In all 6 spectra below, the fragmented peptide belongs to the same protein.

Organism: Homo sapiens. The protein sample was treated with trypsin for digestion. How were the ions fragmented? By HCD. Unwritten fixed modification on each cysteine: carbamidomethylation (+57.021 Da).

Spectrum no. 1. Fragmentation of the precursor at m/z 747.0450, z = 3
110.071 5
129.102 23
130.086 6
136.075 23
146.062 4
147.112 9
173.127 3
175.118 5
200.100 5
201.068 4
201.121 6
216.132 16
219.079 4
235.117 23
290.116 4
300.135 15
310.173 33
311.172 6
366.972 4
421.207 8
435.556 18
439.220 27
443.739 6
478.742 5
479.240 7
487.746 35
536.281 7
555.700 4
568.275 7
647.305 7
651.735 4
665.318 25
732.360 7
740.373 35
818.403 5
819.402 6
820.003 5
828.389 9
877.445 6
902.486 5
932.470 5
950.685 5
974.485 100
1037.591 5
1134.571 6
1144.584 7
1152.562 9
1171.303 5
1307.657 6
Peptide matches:
- MSVSKAQSIYGIPHSTLEYK (0.99)
Peak identities:
ion	m/z
y(8)	974.485
y(8) 2+	487.746
y(6)	740.373
y(2)	310.173
y(3)	439.220
internal PHSTLE	665.318
y(1)-H2O	129.102
internal PH	235.117
immonium Y	136.075
internal SK	216.132
b(3)-H2O	300.135
b(11)	1152.562
y(1)	147.112
y(3)-H2O	421.207
y(10)	1144.584
y(8)-NH3 2+	479.240
b(11)-NH3 2+	568.275
b(7)	732.360
internal PHSTL	536.281
internal SI	201.121
b(11)-H2O	1134.571
b(8)	819.402
y(7)	877.445
y(11)	1307.657
y(1)-NH3	130.086
b(9)	932.470
y(14) 2+	818.403
y(8)-H2O 2+	478.742
internal AQ	200.100
immonium H	110.071
b(2)	219.079
b(2)-H2O	201.068
internal SI-CO	173.127

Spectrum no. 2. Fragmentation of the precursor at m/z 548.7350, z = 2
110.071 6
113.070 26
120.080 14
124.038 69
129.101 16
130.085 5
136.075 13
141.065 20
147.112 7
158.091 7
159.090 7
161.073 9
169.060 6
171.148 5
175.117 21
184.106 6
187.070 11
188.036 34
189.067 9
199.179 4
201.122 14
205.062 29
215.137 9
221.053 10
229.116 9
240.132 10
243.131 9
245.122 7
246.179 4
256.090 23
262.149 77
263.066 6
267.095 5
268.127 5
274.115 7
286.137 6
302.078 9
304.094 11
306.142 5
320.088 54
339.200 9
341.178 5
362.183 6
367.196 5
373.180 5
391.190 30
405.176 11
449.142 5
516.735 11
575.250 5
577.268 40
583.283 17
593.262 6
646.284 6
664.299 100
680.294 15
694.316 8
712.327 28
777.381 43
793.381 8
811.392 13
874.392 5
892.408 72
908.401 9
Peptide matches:
- GM(+15.99)DLSWESR (0.99)
Peak identities:
ion	m/z
y(5)	664.299
y(2)	262.149
y(7)	892.408
b(3)	320.088
y(6)	777.381
y(4)	577.268
y(3)	391.190
b(2)	205.062
b(3)-CH4SO	256.090
y(1)	175.117
b(2)-CH4SO	141.065
internal LS	201.122
precursor-CH4SO 2+	516.735
b(3)-H2O	302.078
internal DL	229.116
internal SW	274.115
immonium W	159.090
y(2)-NH3	245.122
y(1)-NH3	158.091
y(5)-H2O	646.284
internal M(+15.99)D	263.066
y(7)-H2O	874.392
y(3)-H2O	373.180

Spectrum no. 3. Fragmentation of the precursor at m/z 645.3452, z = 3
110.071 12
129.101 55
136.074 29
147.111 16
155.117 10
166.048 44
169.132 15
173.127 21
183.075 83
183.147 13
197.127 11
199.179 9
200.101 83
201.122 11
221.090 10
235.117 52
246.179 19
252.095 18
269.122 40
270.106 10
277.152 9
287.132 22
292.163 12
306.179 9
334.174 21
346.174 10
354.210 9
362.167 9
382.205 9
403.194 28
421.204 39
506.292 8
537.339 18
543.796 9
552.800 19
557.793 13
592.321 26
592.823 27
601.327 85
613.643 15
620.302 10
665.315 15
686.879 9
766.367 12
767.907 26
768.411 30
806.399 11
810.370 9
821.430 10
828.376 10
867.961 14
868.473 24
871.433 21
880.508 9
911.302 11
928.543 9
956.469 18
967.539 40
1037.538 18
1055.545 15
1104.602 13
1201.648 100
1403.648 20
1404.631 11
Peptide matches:
- AQSIYGIPHSTLEYKVK (0.99)
Peak identities:
ion	m/z
y(10)	1201.648
y(10) 2+	601.327
b(2)	200.101
b(2)-NH3	183.075
y(1)-H2O	129.101
internal PH	235.117
b(3)-H2O	269.122
y(8)	967.539
internal EYK	421.204
y(13) 2+ 13C	768.411
immonium Y	136.074
internal EYK-H2O	403.194
y(10)-H2O 2+ 13C	592.823
y(10)-H2O 2+	592.321
y(13) 2+	767.907
b(3)	287.132
internal SI-CO	173.127
internal IYG	334.174
y(2)	246.179
y(9) 2+	552.800
y(4)	537.339
y(1)	147.111
y(15) 2+	867.961
y(9)	1104.602
immonium H	110.071
internal YK	292.163
internal SI	201.122
b(3)-NH3	270.106
b(6)	620.302
internal YG	221.090
b(4)-H2O	382.205
y(9)-H2O 2+	543.796
y(7)	880.508
internal IY	277.152

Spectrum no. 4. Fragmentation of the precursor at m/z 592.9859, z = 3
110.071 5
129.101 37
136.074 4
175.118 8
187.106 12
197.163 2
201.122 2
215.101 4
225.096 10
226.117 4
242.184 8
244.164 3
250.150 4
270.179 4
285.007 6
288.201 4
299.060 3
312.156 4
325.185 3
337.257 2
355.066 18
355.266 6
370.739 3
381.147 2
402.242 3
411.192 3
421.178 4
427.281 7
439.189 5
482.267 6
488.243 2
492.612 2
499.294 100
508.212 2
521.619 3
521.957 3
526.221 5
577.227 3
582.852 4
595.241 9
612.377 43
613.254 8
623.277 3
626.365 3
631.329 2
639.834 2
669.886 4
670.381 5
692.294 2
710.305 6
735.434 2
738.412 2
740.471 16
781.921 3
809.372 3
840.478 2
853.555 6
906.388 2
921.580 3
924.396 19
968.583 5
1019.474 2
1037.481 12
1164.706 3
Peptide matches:
- DVSHSSPVDLKIPQVR (0.99)
Peak identities:
ion	m/z
y(4)	499.294
y(5)	612.377
b(9)	924.396
y(6)	740.471
a(2)	187.106
b(10)	1037.481
internal SH	225.096
b(6)-H2O	595.241
b(6)	613.254
internal LK	242.184
y(1)	175.118
y(7) 2+	427.281
internal LKI	355.266
b(7)	710.305
y(7)	853.555
y(4)-NH3	482.267
immonium H	110.071
b(5)	526.221
b(4)	439.189
y(8)	968.583
internal PQ	226.117
y(12) 2+	669.886
b(4)-H2O	421.178
y(10) 2+	582.852
y(4) 2+	250.150
b(2)	215.101
y(14) 3+ 13C	521.957
b(8)	809.372
y(14) 2+	781.921
a(4)	411.192
y(6) 2+	370.739
y(11) 2+	626.365
y(10)	1164.706
y(14) 3+	521.619
y(3)	402.242
internal PQV	325.185
b(9)-H2O	906.388
b(5)-H2O	508.212
b(10)-H2O	1019.474
b(7)-H2O	692.294
b(12) 2+	639.834
y(13) 3+	492.612
y(13) 2+	738.412

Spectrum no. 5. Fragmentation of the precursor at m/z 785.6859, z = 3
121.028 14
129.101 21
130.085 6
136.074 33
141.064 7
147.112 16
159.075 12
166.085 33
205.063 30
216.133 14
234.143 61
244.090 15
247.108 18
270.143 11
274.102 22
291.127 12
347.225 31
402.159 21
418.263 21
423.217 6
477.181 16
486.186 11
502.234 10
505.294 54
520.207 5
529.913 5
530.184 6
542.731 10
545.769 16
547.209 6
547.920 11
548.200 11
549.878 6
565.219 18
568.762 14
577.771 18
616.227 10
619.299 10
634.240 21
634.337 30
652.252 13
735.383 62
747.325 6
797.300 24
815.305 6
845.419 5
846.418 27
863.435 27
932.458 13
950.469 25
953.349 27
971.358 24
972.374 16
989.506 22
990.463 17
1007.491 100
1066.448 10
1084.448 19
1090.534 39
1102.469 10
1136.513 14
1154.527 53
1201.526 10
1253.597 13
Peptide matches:
- TGDQYSYSSLVM(+15.99)GSQTESALSK (0.99)
Peak identities:
ion	m/z
y(10)	1007.491
y(7)	735.383
y(2)	234.143
y(5)	505.294
y(11)	1154.527
y(11)-CH4SO	1090.534
immonium Y	136.074
y(3)	347.225
y(6)	634.337
internal M(+15.99)G	205.063
y(8)	863.435
y(8)-NH3	846.418
y(9)	950.469
b(7)-H2O	797.300
b(9)-H2O	971.358
b(3)	274.102
b(6)-H2O	634.240
b(4)	402.159
y(1)-H2O	129.101
y(4)	418.263
b(10)-H2O	1084.448
internal VM(+15.99)	247.108
y(11) 2+	577.771
b(5)	565.219
y(10)-NH3	990.463
y(1)	147.112
y(11)-CH4SO 2+	545.769
internal DQ	244.090
y(11)-H2O	1136.513
y(2)-H2O	216.133
y(11)-H2O 2+	568.762
b(6)	652.252
y(12)	1253.597
y(9)-H2O	932.458
b(2)	159.075
b(5)-NH3	548.200
b(11)	1201.526
b(10)	1102.469
b(2)-H2O	141.064
y(1)-NH3	130.085
b(5)-H2O	547.209
b(7)	815.305
y(8)-H2O 2+	423.217
y(8)-H2O	845.419

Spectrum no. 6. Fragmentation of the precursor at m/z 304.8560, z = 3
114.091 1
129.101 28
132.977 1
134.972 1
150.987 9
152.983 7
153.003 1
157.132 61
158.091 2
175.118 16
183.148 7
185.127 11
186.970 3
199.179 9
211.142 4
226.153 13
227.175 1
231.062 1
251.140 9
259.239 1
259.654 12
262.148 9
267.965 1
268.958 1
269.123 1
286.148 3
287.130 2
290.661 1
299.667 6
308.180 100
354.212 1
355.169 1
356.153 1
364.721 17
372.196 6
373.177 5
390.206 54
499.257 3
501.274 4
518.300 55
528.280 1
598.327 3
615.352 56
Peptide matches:
- AILPKQSR (0.99)
Peak identities:
ion	m/z
y(5) 2+	308.180
a(2)	157.132
y(5)	615.352
y(4)	518.300
y(3)	390.206
y(6) 2+	364.721
y(1)	175.118
internal PK	226.153
y(4) 2+	259.654
b(2)	185.127
internal IL-CO	199.179
y(2)	262.148
y(4)-NH3 2+	251.140
internal LP-CO	183.148
y(5)-NH3 2+	299.667
y(3)-H2O	372.196
y(3)-NH3	373.177
y(4)-NH3	501.274
internal LP	211.142
y(5)-NH3	598.327
y(1)-NH3	158.091
internal IL	227.175
internal PKQ	354.212

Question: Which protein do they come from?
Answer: Ligand-dependent corepressor (LCOR, Q96JN0).

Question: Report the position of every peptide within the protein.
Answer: DVSHSSPVDLKIPQVR (244-259), GMDLSWESR (260-268), TGDQYSYSSLVMGSQTESALSK (269-290), AILPKQSR (294-301), MSVSKAQSIYGIPHSTLEYK (366-385), AQSIYGIPHSTLEYKVK (371-387).

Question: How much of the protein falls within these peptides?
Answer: Of 433 residues, they cover 77 (18%).